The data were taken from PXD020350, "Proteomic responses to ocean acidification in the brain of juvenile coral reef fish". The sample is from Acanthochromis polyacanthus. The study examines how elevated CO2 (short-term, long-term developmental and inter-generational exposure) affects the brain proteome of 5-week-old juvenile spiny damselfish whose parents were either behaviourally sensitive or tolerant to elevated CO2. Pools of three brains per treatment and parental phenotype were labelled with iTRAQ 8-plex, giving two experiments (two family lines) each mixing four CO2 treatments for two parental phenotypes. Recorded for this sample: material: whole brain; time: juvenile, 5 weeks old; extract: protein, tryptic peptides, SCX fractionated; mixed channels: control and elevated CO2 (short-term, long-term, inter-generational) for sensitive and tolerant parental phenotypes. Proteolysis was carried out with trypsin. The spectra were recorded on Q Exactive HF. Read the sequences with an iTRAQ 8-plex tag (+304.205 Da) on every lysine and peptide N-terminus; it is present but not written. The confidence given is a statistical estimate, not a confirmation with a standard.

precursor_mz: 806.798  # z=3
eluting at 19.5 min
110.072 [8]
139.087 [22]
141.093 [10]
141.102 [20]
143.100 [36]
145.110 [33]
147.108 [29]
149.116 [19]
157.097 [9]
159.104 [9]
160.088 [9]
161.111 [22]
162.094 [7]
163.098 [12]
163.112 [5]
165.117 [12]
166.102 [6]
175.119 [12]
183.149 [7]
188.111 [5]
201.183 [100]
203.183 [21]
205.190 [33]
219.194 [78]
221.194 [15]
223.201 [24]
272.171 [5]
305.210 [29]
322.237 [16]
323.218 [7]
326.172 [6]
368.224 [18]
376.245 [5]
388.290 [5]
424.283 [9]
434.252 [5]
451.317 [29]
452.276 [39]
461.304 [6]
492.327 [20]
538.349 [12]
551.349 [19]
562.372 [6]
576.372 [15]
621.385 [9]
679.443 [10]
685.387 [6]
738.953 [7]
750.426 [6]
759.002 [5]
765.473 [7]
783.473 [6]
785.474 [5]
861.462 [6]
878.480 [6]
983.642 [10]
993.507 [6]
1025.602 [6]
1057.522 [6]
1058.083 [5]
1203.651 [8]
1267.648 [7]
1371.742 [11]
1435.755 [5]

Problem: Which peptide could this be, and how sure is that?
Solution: FVKPAPIDQEM[Oxidation]SK 99%

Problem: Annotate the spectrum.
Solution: b1 452.276; y1 451.317; cleaved tag 305.210; b3²⁺ 492.327; b2 551.349; b5²⁺ 576.372; y2 538.349; y10-CH4SO 1371.742; b3 983.642; a1 424.283; y3-CH4SO 621.385; y8-CH4SO 1203.651; b8²⁺ 738.953; y8 1267.648; y3 685.387; y6-CH4SO 993.507; y4-CH4SO 750.426